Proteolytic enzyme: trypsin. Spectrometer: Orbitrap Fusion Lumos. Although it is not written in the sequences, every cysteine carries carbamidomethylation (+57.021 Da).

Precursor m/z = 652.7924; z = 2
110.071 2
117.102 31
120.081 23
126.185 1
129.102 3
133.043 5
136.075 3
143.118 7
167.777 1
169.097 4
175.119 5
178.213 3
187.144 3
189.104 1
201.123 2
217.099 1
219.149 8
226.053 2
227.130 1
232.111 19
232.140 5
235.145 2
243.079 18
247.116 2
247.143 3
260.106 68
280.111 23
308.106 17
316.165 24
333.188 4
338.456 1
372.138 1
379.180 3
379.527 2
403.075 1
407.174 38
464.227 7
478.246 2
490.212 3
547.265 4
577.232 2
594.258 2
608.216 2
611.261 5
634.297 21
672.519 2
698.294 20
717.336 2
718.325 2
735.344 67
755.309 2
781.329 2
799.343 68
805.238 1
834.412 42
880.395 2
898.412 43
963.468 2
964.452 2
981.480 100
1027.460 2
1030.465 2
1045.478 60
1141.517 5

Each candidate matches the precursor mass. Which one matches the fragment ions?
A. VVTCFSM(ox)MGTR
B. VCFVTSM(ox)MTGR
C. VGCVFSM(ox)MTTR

Which one? B, VCFVTSM(ox)MTGR.

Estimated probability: 98%
Peaks accounted for: 981.480 = y9-CH4SO, 799.343 = y7, 260.106 = b2, 735.344 = y7-CH4SO, 1045.478 = y9, 898.412 = y8, 834.412 = y8-CH4SO, 407.174 = b3, 316.165 = y3-NH3, 120.081 = imm. F, 280.111 = int. CF-CO, 634.297 = y6-CH4SO, 698.294 = y6, 232.111 = a2, 308.106 = int. CF, 219.149 = int. FV-CO, 464.227 = y4, 232.140 = y2, 1141.517 = y10-CH4SO, 175.119 = y1, 611.261 = y5, 133.043 = imm. C(cam), 547.265 = y5-CH4SO, 333.188 = y3, 247.143 = int. FV, 379.180 = a3, 1027.460 = y9-H2O, 594.258 = y10-H2O(2+), 781.329 = y7-H2O, 201.123 = int. VT, 880.395 = y8-H2O